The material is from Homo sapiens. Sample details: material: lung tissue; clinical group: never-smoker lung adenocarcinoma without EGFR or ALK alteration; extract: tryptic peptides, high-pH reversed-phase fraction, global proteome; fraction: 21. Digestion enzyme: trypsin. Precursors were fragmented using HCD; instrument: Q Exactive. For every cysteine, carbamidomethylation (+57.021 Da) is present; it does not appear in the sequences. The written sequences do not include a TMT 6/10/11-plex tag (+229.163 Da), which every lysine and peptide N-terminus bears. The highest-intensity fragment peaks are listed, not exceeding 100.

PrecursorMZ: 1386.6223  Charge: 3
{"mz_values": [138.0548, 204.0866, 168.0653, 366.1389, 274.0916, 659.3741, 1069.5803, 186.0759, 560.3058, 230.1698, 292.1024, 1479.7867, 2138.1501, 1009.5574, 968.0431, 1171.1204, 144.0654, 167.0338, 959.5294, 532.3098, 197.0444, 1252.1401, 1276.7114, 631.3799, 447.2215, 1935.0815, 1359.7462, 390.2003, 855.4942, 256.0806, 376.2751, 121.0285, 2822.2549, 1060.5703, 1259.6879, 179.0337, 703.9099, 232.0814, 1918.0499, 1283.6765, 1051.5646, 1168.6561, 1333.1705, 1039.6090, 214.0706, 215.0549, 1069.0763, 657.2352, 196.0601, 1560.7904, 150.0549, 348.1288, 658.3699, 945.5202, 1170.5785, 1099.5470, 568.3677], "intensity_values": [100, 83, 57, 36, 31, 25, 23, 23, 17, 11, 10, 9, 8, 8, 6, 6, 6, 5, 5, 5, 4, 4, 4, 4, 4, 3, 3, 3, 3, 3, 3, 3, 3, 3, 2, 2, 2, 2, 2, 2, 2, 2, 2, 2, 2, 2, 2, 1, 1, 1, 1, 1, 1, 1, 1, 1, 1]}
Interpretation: CGLVPVLAENYNK carrying about 2223 Da of N-glycan of unsettled composition
Assignment confidence: 90%
Other contenders: -
Neutral mass: 4156.845 Da
Annotated peaks: y1 at 376.28, y9 at 1276.71, b1 at 390.20, b2 at 447.22, b3 at 560.31, b4 at 659.37, b6 at 855.49, b8 at 1039.61, b9 at 1168.66, y9-NH3 at 1259.69, a3 at 532.31, a4 at 631.38, HexNAc fragment at 138.05, HexNAc fragment at 144.07, HexNAc-2H2O at 168.07, HexNAc-H2O at 186.08, HexNAc at 204.09, HexHexNAc at 366.14, Y0^2+ at 968.04, Y1^2+ at 1069.58, Y2^2+ at 1171.12, Y3^2+ at 1252.14, Y4^2+ at 1333.17, Y0 at 1935.08, Y1 at 2138.15, intact tag at 230.17